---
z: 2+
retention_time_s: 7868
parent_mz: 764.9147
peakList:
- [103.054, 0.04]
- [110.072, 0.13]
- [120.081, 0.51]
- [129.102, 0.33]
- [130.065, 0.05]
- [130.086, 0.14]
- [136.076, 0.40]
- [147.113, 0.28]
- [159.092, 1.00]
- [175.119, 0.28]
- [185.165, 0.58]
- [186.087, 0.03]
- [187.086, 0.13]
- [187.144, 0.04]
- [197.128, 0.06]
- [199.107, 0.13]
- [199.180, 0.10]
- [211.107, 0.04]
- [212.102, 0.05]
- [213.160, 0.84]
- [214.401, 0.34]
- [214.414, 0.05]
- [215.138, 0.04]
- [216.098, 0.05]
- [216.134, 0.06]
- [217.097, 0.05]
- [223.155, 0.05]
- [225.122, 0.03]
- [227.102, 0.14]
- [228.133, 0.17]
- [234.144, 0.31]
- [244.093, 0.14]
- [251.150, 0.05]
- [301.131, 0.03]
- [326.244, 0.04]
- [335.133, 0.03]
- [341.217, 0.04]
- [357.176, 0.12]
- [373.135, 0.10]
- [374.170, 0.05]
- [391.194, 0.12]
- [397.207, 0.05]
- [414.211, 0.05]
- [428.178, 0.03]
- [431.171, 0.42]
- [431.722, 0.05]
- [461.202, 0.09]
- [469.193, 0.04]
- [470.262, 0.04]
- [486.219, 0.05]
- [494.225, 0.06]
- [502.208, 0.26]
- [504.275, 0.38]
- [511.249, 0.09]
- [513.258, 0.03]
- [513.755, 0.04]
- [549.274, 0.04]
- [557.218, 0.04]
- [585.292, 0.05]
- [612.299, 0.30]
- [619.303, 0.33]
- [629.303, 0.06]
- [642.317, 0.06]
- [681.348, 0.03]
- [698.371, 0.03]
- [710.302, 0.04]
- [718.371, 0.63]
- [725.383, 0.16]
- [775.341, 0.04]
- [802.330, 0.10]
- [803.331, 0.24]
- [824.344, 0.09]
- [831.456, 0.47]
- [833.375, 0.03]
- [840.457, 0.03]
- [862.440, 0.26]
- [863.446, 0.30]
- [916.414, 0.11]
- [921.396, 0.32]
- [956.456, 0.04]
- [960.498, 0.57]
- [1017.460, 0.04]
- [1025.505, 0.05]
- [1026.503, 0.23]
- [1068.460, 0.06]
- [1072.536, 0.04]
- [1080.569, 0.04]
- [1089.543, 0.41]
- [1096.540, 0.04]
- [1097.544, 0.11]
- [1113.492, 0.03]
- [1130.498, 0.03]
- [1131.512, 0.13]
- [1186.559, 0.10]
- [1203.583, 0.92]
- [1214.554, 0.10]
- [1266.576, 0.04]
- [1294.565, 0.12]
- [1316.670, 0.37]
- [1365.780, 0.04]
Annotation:
- 175.119: y1
- 185.165: a2
- 213.160: b2
- 326.244: b3
- 341.217: int(LIN)
- 357.176: int(INE)
- 373.135: int(NEE)
- 374.170: y3-17
- 391.194: y3
- 470.262: int(LINE)
- 486.219: int(INEE)
- 504.275: y4
- 619.303: y5
- 681.348: b6-17
- 698.371: b6
- 718.371: y6
- 831.456: y7
- 960.498: y8
- 1089.543: y9
- 1186.559: y10-17
- 1203.583: y10
- 1316.670: y11
Possible peptides:
1. VLINEEIVDLTDR (confidence 99%)
PTMs: none | Molecular formula: C66H113N17O24

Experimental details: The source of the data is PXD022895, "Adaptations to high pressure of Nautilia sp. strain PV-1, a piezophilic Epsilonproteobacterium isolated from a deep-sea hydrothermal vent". In terms of species, the sample is from Nautilia sp. PV-1. Cells lysed in Laemmli buffer with sonication and urea, SDS-PAGE gel bands trypsin-digested, peptides desalted on a precolumn and separated on a 75 µm nano column; label-free spectral counting on Q Exactive HF with nanoelectrospray. Recorded for this sample: strain: PV-1; material: cells; genome: NZ_CP026530. Protein cleavage by trypsin. The experiment used Q Exactive HF as its mass spectrometer.